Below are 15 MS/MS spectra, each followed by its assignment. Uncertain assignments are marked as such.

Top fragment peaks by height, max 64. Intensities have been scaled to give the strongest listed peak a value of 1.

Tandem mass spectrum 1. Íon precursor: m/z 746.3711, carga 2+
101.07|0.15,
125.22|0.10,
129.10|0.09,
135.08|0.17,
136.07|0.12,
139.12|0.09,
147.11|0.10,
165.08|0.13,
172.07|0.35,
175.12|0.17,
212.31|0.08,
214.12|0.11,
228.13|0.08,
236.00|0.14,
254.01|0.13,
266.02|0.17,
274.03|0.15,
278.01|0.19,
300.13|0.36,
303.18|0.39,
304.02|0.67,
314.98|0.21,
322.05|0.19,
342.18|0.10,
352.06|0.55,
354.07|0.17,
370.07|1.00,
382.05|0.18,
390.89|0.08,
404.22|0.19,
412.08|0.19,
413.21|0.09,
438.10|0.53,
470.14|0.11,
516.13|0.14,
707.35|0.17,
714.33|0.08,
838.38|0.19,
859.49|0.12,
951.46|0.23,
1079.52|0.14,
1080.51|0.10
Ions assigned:
ion	m/z
imm Q	101.07
b1	172.07
y1	175.12
b2	300.13
b3	413.21
y6	707.35
y7	838.38
y8	951.46
y9	1079.52
Proposed sequence: [Carbamyl]-QQLQLMAQDAFR
Estimated probability: 90%
Monoisotopic mass: 1490.7300 Da; Bonds covered: 7 of 11; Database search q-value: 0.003

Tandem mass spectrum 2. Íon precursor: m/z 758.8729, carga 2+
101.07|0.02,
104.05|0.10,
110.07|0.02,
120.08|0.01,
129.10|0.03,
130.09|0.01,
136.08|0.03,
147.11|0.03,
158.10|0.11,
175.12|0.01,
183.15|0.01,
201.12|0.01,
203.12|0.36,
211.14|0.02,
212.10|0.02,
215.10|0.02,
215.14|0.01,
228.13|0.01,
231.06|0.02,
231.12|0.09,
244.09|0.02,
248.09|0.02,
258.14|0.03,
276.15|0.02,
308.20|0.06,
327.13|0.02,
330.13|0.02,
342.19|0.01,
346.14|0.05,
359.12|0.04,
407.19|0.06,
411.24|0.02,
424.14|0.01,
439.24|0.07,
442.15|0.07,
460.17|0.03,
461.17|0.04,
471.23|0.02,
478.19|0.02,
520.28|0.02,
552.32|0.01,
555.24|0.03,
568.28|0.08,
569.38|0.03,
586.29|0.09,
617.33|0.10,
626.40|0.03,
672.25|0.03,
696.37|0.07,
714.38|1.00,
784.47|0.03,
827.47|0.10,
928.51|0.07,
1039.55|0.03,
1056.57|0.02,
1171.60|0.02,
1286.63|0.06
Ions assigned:
ion	m/z
imm Q	101.07
imm M	104.05
y1-18	129.10
y1-17	130.09
y1	147.11
internal LP-28	183.15
a2	203.12
internal LP	211.14
internal VD	215.10
internal TL	215.14
internal DD	231.06
b2	231.12
internal DQ	244.09
y2-18	258.14
y2	276.15
internal LPP	308.20
internal VDD	330.13
internal PLM	342.19
b3	346.14
internal DDQ	359.12
y3	407.19
internal PPLM	439.24
internal DDQT	460.17
b4	461.17
internal PLME	471.23
y4	520.28
internal PPLME	568.28
y5	617.33
y6-18	696.37
y6	714.38
y7	827.47
y8	928.51
y9-17	1039.55
y9	1056.57
y10	1171.60
y11	1286.63
Proposed sequence: MVDDQTLPPLMEK
Estimated probability: 99%
Monoisotopic mass: 1515.7313 Da; Bonds covered: 11 of 12; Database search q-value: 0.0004

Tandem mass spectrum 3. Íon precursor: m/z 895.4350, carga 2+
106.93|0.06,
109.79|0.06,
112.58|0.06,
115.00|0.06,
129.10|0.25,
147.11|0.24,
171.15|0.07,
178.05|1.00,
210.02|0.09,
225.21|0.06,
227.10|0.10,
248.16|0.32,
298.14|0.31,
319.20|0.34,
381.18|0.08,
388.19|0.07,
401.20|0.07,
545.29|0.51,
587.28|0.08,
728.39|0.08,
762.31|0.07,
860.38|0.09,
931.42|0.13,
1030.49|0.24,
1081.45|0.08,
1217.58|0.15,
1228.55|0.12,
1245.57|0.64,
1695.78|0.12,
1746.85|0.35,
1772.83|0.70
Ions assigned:
ion	m/z
y1-18	129.10
y1	147.11
y2	248.16
internal PEA	298.14
y3	319.20
y5	545.29
b6	860.38
b7	931.42
b8	1030.49
a10	1217.58
b10-17	1228.55
b10	1245.57
Proposed sequence: [Carbamyl]-RSVQWC[Carbamidomethyl]AVSQPEATK
Estimated probability: 45%

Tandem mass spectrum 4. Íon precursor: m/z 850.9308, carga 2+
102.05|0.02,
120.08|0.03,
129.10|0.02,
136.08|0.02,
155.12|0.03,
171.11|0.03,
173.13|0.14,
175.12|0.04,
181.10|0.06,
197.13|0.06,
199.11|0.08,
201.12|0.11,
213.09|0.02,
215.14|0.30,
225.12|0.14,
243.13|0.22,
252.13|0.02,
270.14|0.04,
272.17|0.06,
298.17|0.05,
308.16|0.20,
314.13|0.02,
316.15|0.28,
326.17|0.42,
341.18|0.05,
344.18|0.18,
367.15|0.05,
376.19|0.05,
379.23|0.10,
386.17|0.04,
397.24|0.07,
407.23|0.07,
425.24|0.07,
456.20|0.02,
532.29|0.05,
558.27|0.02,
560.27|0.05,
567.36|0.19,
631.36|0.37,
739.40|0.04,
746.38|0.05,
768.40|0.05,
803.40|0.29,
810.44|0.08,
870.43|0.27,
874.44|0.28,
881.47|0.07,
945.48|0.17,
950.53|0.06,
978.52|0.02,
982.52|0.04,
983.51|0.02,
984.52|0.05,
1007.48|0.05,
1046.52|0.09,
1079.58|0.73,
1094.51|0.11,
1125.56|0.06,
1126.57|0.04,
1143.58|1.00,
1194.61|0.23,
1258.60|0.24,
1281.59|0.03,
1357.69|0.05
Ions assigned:
ion	m/z
a1	102.05
internal PT-28	171.11
internal TV-28	173.13
internal PT-18	181.10
internal PT	199.11
internal TV	201.12
internal DP	213.09
a2	215.14
b2-18	225.12
b2	243.13
internal PTA-18	252.13
internal PTA	270.14
internal DPT	314.13
internal TVD	316.15
b3-18	326.17
internal PTAA	341.18
b3	344.18
y3	376.19
b4-18	425.24
y4	532.29
b5	558.27
y5-64	567.36
y5	631.36
y7-64	739.40
y6	746.38
b15^2	768.40
y7	803.40
y8-64	810.44
y8	874.44
y9	945.48
y10-64	982.52
y10	1046.52
y11-64	1079.58
y11-18	1125.56
y11	1143.58
y12-64	1194.61
y12	1258.60
Proposed sequence: ELTVDPTAAGDVRPIM[Oxidation]
Estimated probability: 90%
Not ruled out: ELTVDPTAAGDVRP[Oxidation]IM (10%)
Too few site-determining ions to place the modification firmly.
Monoisotopic mass: 1699.8451 Da; Bonds covered: 13 of 15; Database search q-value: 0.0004

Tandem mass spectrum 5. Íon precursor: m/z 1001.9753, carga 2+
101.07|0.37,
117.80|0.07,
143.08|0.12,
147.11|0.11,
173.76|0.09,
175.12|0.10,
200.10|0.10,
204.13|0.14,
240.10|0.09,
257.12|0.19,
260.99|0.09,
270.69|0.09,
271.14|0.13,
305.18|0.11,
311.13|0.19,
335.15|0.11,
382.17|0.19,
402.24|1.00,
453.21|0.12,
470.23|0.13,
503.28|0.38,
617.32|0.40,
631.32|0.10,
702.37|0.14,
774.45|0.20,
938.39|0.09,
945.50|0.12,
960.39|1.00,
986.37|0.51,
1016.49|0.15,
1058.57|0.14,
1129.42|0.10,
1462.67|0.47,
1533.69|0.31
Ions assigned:
ion	m/z
imm Q	101.07
b2	143.08
y1	147.11
internal AQ	200.10
y2	204.13
internal QQ	257.12
b3	271.14
y3	305.18
b4-17	382.17
y4	402.24
b5-17	453.21
b5	470.23
y5	503.28
y7	702.37
y10	1016.49
y15	1462.67
y16	1533.69
Proposed sequence: AAQQAASSSGQGQQ[Deamidated]AQTPTGK
Estimated probability: 50%
Not ruled out: AAQQAASSSGQGQ[Deamidated]QAQTPTGK (45%)
Too few site-determining ions to place the modification firmly.

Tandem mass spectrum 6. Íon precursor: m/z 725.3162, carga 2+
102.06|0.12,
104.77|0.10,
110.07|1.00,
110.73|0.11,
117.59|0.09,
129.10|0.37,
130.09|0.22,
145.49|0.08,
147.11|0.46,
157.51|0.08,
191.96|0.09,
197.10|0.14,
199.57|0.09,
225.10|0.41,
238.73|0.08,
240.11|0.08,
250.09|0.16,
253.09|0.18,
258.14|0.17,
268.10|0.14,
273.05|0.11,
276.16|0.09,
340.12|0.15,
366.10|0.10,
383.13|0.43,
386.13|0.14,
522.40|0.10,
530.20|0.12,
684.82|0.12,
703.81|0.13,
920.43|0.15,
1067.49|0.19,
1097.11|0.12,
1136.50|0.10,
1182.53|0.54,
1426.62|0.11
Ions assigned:
ion	m/z
imm E	102.06
imm H	110.07
y1-18	129.10
y1-17	130.09
y1	147.11
internal HD-28	225.10
a2	240.11
b2-18	250.09
internal HD	253.09
y2-18	258.14
b2	268.10
y2	276.16
b3	383.13
b4	530.20
y8	920.43
y9	1067.49
y10	1182.53
Proposed sequence: [Carbamyl]-SHDFSNSENLEK
Estimated probability: 40%

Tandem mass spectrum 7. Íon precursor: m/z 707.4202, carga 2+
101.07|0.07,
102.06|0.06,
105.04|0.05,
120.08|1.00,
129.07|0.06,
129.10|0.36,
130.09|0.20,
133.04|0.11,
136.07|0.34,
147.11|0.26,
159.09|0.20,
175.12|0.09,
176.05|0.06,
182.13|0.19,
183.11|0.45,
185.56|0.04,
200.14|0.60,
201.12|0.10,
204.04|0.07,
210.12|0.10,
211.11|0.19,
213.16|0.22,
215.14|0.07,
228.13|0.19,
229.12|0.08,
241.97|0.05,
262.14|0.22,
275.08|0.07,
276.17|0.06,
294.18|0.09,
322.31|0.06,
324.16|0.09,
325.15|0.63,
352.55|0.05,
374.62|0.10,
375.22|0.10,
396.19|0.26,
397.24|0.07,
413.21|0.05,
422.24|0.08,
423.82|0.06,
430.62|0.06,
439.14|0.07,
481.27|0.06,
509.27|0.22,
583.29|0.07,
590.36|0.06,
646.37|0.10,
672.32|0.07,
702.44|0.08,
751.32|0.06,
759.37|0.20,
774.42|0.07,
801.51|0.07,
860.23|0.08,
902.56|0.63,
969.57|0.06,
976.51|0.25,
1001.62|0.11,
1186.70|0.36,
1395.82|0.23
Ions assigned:
ion	m/z
a1	101.07
y1-18	129.10
y1-17	130.09
y1	147.11
internal VT-18	183.11
a2	200.14
internal VT	201.12
b2-18	210.12
b2-17	211.11
internal VL	213.16
internal LT	215.14
b2	228.13
internal LD	229.12
y2	262.14
b3-18	324.16
b3-17	325.15
y3	375.22
b4-17	396.19
b4	413.21
y6	702.44
y7	801.51
y8	902.56
y9	1001.62
y11	1186.70
Proposed sequence: QVNAVTVLTLLDK
Estimated probability: 99%
Monoisotopic mass: 1412.8239 Da; Bonds covered: 8 of 12; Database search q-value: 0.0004

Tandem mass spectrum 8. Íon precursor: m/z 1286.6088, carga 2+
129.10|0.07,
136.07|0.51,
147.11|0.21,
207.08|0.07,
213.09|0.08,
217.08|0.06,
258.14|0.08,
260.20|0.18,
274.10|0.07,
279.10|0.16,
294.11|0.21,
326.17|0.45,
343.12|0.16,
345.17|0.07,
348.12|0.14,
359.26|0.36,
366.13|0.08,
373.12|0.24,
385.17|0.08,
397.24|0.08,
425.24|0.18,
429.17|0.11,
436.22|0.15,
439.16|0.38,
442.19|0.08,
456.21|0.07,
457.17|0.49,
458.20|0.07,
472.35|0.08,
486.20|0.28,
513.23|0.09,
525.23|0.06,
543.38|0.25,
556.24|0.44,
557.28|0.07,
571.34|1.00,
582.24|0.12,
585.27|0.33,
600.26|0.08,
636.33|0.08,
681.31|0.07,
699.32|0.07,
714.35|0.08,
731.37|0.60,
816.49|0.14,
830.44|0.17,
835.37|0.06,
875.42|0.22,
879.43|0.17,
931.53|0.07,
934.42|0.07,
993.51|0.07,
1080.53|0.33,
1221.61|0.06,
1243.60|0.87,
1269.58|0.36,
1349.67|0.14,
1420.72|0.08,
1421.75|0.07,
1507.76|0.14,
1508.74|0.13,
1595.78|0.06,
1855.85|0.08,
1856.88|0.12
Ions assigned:
ion	m/z
y1-18	129.10
y1	147.11
b3	258.14
y2	260.20
b4	345.17
y3	359.26
b5-18	456.21
y4	472.35
b6-18	513.23
y5	543.38
b7-18	600.26
b8-18	699.32
y7	816.49
y8	931.53
y12	1349.67
y13	1420.72
y14	1507.76
y17	1855.85
Proposed sequence: SGLSEGSVTC[Carbamidomethyl]SSASTTEDC[Carbamidomethyl]IALVLK
Estimated probability: 99%
Monoisotopic mass: 2571.2044 Da; Bonds covered: 13 of 24; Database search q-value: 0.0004

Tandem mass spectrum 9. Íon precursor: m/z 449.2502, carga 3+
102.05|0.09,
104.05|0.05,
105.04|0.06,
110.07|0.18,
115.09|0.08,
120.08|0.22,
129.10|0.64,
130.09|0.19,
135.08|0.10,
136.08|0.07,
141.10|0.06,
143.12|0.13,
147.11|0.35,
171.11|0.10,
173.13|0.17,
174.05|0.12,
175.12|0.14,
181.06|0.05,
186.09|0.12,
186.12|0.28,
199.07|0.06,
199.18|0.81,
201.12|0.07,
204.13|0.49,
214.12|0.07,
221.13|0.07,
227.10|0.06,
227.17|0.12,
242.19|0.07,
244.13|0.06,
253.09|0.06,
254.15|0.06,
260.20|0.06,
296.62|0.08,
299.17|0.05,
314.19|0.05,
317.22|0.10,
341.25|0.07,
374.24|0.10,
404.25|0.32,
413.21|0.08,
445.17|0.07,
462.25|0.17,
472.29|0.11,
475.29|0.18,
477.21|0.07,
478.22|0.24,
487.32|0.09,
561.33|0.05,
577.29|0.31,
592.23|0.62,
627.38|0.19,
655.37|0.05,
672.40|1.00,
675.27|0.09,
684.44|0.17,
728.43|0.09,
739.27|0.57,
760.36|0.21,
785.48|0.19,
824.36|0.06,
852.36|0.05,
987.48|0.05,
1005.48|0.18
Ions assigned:
ion	m/z
imm E	102.05
y1-18	129.10
y1-17	130.09
y1	147.11
b2	242.19
b3	341.25
y4	462.25
y5	561.33
y8-18	987.48
y8	1005.48
Proposed sequence: LKVPEW[Dioxidation]VDTVK
Estimated probability: 40%

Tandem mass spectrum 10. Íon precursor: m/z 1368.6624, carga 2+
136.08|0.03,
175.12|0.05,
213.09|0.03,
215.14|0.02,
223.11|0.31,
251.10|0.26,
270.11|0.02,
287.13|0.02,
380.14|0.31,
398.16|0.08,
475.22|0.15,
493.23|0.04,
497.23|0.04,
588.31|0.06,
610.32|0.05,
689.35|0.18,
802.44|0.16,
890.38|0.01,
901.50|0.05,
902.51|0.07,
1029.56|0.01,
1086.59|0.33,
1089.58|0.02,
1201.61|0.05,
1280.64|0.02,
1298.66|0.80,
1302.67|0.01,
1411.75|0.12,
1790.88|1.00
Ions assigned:
ion	m/z
imm Y	136.08
y1	175.12
b5	689.35
b6	802.44
b8	1086.59
Proposed sequence: [Carbamyl]-LQLYQLFHYLNHWNHFGSGYR
Estimated probability: 35%

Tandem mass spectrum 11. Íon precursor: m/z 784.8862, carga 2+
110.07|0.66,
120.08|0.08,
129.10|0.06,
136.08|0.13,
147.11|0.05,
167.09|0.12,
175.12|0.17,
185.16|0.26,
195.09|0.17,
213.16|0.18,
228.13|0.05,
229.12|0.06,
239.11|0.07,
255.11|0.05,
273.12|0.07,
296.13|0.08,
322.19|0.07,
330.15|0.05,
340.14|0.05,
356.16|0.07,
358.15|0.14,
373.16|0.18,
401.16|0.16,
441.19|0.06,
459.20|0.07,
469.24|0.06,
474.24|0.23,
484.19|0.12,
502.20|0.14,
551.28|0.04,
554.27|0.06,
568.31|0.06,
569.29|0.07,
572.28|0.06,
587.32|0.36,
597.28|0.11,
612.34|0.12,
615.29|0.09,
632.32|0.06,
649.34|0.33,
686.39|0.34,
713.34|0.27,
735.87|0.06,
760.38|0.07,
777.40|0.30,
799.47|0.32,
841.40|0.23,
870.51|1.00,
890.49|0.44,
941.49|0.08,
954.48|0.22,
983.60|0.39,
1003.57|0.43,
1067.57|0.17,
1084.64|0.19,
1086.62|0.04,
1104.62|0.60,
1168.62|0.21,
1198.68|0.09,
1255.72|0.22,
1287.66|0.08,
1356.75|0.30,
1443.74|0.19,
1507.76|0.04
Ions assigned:
ion	m/z
imm H	110.07
imm F	120.08
imm Y	136.08
y1	175.12
internal GHT	296.13
y2	322.19
a3	373.16
b3	401.16
b4-18	484.19
b4	502.20
b5-18	597.28
b5	615.29
y5-64	649.34
y5	713.34
y6-64	777.40
y6	841.40
y7-64	890.49
y7	954.48
y8-64	1003.57
y8	1067.57
y9-64	1104.62
y9	1168.62
y10-18	1287.66
Proposed sequence: [Carbamyl]-YGHTLIQPFM[Oxidation]FR
Estimated probability: 80%

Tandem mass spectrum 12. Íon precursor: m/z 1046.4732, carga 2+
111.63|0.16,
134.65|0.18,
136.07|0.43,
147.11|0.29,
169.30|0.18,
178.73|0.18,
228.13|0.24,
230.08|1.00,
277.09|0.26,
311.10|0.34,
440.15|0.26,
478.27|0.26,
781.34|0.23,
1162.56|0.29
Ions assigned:
ion	m/z
imm Y	136.07
y1	147.11
internal LN	228.13
internal M[Oxidation]E	277.09
b2	311.10
b3	440.15
y4	478.27
y11	1162.56
Proposed sequence: YM[Oxidation]EFDLNGNGDIDIMSLK isolated at M+1
Estimated probability: 75%

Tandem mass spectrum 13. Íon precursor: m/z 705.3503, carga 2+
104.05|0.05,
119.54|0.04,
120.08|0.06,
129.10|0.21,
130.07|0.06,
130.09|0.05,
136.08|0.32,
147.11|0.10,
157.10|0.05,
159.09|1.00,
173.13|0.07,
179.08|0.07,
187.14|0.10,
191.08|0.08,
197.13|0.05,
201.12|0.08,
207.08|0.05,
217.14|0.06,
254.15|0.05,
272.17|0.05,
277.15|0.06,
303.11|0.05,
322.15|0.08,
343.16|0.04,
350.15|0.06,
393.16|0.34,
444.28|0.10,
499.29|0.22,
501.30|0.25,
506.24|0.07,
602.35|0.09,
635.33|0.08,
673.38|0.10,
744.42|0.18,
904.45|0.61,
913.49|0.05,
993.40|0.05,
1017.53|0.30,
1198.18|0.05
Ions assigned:
ion	m/z
y1-18	129.10
y1-17	130.09
imm Y	136.08
y1	147.11
imm W	159.09
internal SI-28	173.13
a1	179.08
internal SI	201.12
b1	207.08
internal C[Carbamidomethyl]AA	303.11
internal TGPS	343.16
b2	393.16
y4	444.28
y5	501.30
b3	506.24
y6	602.35
y7	673.38
y8	744.42
y9	904.45
y10	1017.53
Proposed sequence: [Carbamyl]-YWLC[Carbamidomethyl]AATGPSIK
Estimated probability: 85%
Monoisotopic mass: 1408.6809 Da; Bonds covered: 9 of 11; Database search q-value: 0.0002

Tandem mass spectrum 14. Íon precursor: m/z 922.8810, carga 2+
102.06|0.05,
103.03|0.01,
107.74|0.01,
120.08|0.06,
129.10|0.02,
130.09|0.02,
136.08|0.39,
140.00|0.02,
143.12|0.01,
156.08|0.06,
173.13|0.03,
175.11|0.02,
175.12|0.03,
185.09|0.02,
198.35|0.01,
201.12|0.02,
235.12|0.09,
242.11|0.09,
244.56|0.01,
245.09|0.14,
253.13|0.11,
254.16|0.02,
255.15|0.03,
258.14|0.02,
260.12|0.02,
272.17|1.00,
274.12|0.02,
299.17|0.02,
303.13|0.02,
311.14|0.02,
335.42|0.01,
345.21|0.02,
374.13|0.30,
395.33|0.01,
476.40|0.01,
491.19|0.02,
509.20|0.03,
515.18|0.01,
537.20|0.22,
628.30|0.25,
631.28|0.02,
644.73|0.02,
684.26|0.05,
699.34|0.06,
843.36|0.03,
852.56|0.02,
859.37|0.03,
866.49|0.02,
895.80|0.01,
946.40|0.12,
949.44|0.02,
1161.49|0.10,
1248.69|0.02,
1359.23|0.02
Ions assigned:
ion	m/z
imm E	102.06
imm F	120.08
imm Y	136.08
y1	175.12
internal PGS	242.11
b2	245.09
y2-18	254.16
y2-17	255.15
y2	272.17
internal SQS	303.13
internal YF	311.14
b3	374.13
a4	509.20
b4	537.20
y6	628.30
b5	684.26
y7	699.34
y8	859.37
y9	946.40
y11	1161.49
Proposed sequence: FD[Dehydrated]EYFSQSC[Carbamidomethyl]APGSDPR
Estimated probability: 90%
Monoisotopic mass: 1843.7472 Da; Bonds covered: 10 of 15; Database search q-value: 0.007

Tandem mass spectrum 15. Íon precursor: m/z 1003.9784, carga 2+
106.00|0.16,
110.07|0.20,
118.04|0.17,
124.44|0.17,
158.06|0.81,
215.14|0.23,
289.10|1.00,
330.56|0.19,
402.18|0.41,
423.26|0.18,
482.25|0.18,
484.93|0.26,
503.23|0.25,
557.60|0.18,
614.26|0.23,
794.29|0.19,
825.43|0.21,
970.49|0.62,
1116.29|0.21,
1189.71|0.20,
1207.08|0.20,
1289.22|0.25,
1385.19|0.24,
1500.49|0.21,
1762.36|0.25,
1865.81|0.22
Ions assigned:
ion	m/z
b1	158.06
internal LT	215.14
b2	289.10
b3	402.18
y3	423.26
b4	503.23
b5-18	614.26
y8	970.49
Proposed sequence: [Carbamyl]-NMLTEELYGNTFQLYK
Estimated probability: 40%

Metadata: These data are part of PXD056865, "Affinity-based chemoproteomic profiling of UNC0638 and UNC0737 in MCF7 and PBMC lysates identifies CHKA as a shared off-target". Species sampled: Homo sapiens. Affinity-based chemoproteomics was used to find protein targets of the G9a/GLP inhibitor UNC0638 and its inactive control UNC0737. A biotinylated UNC0638 analogue on streptavidin beads enriched binders from MCF7 or PBMC lysates pre-incubated with DMSO, UNC0638 or UNC0737 as competitors. The digesting enzyme was trypsin. Instrument used: Q Exactive. Note that fragments of known charge are reported as if singly charged.